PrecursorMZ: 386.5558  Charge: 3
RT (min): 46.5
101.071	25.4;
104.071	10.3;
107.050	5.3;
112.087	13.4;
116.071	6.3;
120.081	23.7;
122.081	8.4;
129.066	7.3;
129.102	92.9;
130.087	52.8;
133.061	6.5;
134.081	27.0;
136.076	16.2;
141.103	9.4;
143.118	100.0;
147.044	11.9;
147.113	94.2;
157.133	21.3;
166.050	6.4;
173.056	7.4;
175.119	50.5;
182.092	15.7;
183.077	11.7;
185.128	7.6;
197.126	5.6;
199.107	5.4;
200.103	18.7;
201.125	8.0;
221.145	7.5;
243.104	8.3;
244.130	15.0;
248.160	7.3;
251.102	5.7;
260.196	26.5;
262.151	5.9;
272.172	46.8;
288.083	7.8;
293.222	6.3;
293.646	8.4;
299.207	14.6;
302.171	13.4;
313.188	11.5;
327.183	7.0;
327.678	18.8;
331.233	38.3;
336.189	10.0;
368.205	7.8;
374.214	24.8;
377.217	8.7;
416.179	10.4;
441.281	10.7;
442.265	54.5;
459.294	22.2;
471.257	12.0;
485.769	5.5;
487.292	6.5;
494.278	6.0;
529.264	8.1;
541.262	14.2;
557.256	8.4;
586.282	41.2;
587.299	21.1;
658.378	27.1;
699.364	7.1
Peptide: [+57.0215]-LKGDDLQAIK [favoured]
Neutral mass: 1156.646 Da
Assignments: a1 = 143.12 | y1 = 147.11 | y1-H2O = 129.10 | y4-NH3 = 442.27 | y1-NH3 = 130.09 | b5 = 586.28 | y3 = 331.23 | y2 = 260.20 | imm(Q) = 101.07 | y4 = 459.29 | internal AI-CO = 157.13 | internal QA = 200.10 | b2 = 299.21 | b4 = 471.26 | internal LQA = 313.19 | y4-H2O = 441.28 | internal KGDD = 416.18 | b2-H2O²⁺ = 141.10 | b5²⁺ = 293.65 | internal GDD = 288.08 | internal AI = 185.13 | internal GD = 173.06 | b6 = 699.36 | y9²⁺ = 494.28 | y9-NH3²⁺ = 485.77

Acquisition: The biological source of the sample is Homo sapiens. Experimental condition: material: CD4+ T helper cells (TH0 culture); treatment: UV crosslinking; extract: oligo-dT RNA interactome capture eluate, RNase treated. Enzyme used for proteolysis: trypsin. Peptides were fragmented with HCD and the spectra were recorded on Q Exactive HF.